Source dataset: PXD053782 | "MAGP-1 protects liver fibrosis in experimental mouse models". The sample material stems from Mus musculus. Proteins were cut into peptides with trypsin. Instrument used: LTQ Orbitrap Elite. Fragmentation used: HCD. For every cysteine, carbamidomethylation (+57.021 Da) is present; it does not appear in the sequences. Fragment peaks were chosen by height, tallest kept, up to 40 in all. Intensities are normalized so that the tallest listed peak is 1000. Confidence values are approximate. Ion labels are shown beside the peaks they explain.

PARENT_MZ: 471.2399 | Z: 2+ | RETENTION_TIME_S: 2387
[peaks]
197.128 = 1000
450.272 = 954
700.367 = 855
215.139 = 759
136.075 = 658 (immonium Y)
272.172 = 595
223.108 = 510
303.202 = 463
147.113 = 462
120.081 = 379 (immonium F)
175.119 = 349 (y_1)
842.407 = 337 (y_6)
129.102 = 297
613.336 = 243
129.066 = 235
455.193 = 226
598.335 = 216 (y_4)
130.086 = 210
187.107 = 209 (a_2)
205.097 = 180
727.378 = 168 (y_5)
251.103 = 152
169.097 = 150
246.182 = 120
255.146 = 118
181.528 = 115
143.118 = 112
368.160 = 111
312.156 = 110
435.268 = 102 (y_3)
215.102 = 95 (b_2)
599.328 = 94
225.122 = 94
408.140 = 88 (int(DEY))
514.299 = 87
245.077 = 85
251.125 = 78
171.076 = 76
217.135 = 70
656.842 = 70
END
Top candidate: VDEYLFR
How sure: 98%
Modifications: none; Precursor error: -0.2 ppm; Explained intensity: 23%; Bond coverage: 5 of 6; Observed mass: 940.465 Da; Order not fixed by the main ion series: L5-F6
Probable co-eluting peptide: EISYFGVK (2+, m/z 471.75): y_1 147.11, y_2 246.18, y_3 303.20, y_4 450.27, y_5 613.34, y_6 700.37